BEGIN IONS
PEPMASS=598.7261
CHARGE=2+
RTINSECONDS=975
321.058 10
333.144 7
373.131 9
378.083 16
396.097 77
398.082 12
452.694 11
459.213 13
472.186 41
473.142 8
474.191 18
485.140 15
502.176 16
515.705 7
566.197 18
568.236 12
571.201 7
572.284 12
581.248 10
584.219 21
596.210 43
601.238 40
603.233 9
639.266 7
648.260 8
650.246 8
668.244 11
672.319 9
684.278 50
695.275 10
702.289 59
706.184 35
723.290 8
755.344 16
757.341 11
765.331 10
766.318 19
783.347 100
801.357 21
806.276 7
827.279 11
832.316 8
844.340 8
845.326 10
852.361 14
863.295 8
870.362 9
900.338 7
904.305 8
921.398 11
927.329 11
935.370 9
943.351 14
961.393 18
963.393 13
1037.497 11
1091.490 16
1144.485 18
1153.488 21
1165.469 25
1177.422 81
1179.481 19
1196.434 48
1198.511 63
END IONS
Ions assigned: [(396.097, "y3 +C[Carbamidomethyl]C[Carbamidomethyl]G"), (596.210, "y5 +TV"), (695.275, "y6 +V"), (373.131, "b3 +NEE"), (502.176, "b4 +E"), (601.238, "b5 +V"), (702.289, "b6 +T"), (801.357, "b7 +V"), (961.393, "b8 +C[Carbamidomethyl]"), (485.140, "b4-NH3"), (584.219, "b5-NH3"), (684.278, "b6-H2O"), (783.347, "b7-H2O")]
Proposed sequence: NEEEVTVC[Carbamidomethyl]C[Carbamidomethyl]G
How sure: secure, 99%
Modified residues: carbamidomethylation on C8 and carbamidomethylation on C9 | Formula: C45H73N13O21S2 | Theoretical neutral mass: 1195.4485 Da | Precursor mass error: -9.1 ppm | Intensity explained: 37% | Bonds covered: 6 of 9 | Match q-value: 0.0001 | Order not shown by the fragments: N1-E3, C9-G10

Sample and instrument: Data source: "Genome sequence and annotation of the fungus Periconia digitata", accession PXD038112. Organism of origin: Periconia digitata. The sample: strain: Y3 (CNCM I-4278); material: mycelium. Peptides were generated by digestion with trypsin. These spectra were measured on timsTOF Pro.